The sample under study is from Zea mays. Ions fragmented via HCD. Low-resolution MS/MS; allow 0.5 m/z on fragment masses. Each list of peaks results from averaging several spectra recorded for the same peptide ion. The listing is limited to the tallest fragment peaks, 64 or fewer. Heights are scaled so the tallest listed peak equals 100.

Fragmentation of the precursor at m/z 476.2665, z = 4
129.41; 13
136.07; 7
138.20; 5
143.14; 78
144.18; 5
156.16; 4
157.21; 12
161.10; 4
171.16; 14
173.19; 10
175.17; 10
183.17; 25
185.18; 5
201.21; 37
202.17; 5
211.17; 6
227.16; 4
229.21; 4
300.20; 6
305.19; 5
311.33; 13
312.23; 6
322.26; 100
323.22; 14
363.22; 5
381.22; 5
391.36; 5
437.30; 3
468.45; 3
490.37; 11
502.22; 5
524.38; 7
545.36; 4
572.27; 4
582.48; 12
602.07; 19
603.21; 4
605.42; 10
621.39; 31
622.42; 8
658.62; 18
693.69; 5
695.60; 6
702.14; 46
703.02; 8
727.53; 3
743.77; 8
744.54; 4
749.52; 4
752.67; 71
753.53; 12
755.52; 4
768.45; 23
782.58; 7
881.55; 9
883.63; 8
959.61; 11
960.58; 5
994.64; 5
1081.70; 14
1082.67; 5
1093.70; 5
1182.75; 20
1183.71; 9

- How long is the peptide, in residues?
  It has 17 residues.

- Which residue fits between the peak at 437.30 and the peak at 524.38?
  They sit 87.08 apart, and that matches serine (S) (residue mass 87.03).

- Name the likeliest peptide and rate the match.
  GIEVTSISRPIKPSDFR
Match confidence: 99%

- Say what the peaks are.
  y1 +R (175.17), y2 +F (322.26), y3 +D (437.30), y4 +S (524.38), y5 +P (621.39), y5^2 (311.33), y6 +K (749.52), y8 +PI (959.61), y10^2 +SR (602.07), y11^2 +I (658.62), y12^2 +S (702.14), y13^2 +T (752.67), b2 +GI (171.16), b3 +E (300.20), y1-H2O (157.21), y2-NH3 (305.19), b4-H2O (381.22), a2 (143.14), y5 iso1 (622.42), y8 iso1 (960.58)

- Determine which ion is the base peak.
  mz=322.26; ion=y2; description=the last 2 residues (FR), charge 1+

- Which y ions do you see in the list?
  y1, y2, y3, y4, y5, y6, y8, y10, y11, y12 and y13.

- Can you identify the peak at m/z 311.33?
  m/z 311.33, ion y5^2, the last 5 residues (PSDFR), charge 2+.